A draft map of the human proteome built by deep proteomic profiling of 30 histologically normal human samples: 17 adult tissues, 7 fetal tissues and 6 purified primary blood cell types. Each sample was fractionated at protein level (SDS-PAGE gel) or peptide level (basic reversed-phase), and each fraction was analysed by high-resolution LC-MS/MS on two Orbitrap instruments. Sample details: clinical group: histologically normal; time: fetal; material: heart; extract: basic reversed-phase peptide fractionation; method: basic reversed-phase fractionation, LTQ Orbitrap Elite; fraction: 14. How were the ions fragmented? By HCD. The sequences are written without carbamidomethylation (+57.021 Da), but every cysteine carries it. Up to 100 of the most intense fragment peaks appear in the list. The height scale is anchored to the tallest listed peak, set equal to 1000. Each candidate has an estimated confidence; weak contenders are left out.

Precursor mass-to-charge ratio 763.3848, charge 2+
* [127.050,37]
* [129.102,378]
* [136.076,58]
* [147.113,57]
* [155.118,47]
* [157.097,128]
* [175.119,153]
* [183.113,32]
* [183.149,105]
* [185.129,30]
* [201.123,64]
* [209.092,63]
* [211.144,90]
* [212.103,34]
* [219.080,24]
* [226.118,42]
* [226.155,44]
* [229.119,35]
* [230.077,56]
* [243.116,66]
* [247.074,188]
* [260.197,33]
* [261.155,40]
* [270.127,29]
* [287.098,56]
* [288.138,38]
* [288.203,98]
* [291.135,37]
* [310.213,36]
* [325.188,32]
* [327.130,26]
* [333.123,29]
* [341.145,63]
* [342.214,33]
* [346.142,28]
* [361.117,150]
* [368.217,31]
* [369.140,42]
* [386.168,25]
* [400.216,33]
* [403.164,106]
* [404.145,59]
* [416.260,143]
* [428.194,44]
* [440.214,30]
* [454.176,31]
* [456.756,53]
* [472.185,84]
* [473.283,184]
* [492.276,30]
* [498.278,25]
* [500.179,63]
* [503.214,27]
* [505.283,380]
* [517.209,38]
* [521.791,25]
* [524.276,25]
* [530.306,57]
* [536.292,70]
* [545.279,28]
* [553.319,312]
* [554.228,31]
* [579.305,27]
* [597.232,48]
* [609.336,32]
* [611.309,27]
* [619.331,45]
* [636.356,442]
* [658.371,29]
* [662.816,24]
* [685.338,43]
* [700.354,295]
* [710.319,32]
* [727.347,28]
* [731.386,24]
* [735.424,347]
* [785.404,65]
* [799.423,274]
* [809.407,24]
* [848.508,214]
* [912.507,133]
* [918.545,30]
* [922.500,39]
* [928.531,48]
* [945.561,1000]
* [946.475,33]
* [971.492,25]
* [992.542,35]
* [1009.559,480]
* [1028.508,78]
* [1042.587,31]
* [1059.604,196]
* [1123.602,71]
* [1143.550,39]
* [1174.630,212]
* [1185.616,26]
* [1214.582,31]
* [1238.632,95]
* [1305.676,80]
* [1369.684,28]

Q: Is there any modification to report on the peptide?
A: Yes. Mods: oxidation on M9.

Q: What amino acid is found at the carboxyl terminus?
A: R, that is, arginine.

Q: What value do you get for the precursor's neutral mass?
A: (m/z − 1.00728) × 2 = 1524.755 Da.

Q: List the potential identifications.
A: GVMDNPLVM[Oxidation]HQLR (near certain, 99%)

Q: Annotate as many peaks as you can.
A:
  175.119 y1
  288.203 y2
  416.260 y3
  553.319 y4
  700.354 y5
  799.423 y6
  400.216 y6++
  912.507 y7
  456.756 y7++
  1009.559 y8
  505.283 y8++
  1123.602 y9
  1238.632 y10
  685.338 y11++
  157.097 b2
  288.138 b3
  403.164 b4
  517.209 b5
  727.347 b7
  536.292 y4-NH3
  636.356 y5-CH4SO
  735.424 y6-CH4SO
  368.217 y6-CH4SO++
  848.508 y7-CH4SO
  945.561 y8-CH4SO
  992.542 y8-NH3
  473.283 y8-CH4SO++
  1059.604 y9-CH4SO
  1174.630 y10-CH4SO
  611.309 y10-NH3++
  1305.676 y11-CH4SO
  270.127 b3-H2O
  500.179 b5-NH3
  597.232 b6-NH3
  710.319 b7-NH3
  129.102 a2
  731.386 prec-CH4SO++
  310.213 internal-PLV
  325.188 internal-NPL
  327.130 internal-DNP
  346.142 internal-VMD
  361.117 internal-MDN
  440.214 internal-DNPL

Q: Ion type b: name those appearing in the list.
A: b2, b3, b4, b5 and b7.

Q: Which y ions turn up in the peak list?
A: y1, y2, y3, y4, y5, y6, y7, y8, y9, y10 and y11.